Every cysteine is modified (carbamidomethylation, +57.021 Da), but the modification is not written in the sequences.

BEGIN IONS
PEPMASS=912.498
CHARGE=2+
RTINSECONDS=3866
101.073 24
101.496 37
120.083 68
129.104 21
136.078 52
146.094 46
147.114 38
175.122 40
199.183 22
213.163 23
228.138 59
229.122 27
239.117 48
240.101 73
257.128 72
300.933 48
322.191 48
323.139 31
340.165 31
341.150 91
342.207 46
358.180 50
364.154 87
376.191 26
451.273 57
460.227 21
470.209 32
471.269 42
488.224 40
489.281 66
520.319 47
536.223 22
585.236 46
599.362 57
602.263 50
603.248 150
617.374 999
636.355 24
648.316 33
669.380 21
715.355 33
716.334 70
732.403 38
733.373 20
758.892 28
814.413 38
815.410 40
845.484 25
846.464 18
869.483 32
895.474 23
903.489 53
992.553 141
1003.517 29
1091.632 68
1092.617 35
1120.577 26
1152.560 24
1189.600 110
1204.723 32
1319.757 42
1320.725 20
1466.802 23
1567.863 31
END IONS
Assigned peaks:
147.114 → y1 +K
520.319 → y4 +PYL
617.374 → y5 +P
732.403 → y6 +D
845.484 → y7 +L
992.553 → y8 +F
1091.632 → y9 +V
1204.723 → y10 +L
1319.757 → y11 +D
1466.802 → y12 +F
1567.863 → y13 +T
257.128 → b2 +QQ
358.180 → b3 +T
129.104 → y1-H2O
239.117 → b2-H2O
240.101 → b2-NH3
340.165 → b3-H2O
341.150 → b3-NH3
488.224 → b4-NH3
602.263 → b5-H2O
603.248 → b5-NH3
715.355 → b6-H2O
716.334 → b6-NH3
814.413 → b7-H2O
815.410 → b7-NH3
1189.600 → b10-H2O
101.073 → a1
903.489 → p-H2O(2+)
213.163 → internal LV
229.122 → internal DL
364.154 → internal TFD
376.191 → internal FDL
471.269 → internal PPYL
120.083 → Imm-F
136.078 → Imm-Y
Best candidate: QQTFDLVFLDPPYLK
Match probability: 99%
Mods: none | Chemical formula: C88H130N18O24 | Monoisotopic mass: 1822.9505 Da | Matched intensity: 73% | Bond coverage: 11 of 14 | Protein match: 16S rRNA (Guanine(966)-N(2))-methyltransferase RsmD (rsmD, A0AAW8R9F4)

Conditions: Conditions of this sample: material: bacterial cells; medium: meat simulation medium; time: exponential growth phase. Proteins were digested with trypsin. Instrument: Q Exactive HF-X, HCD.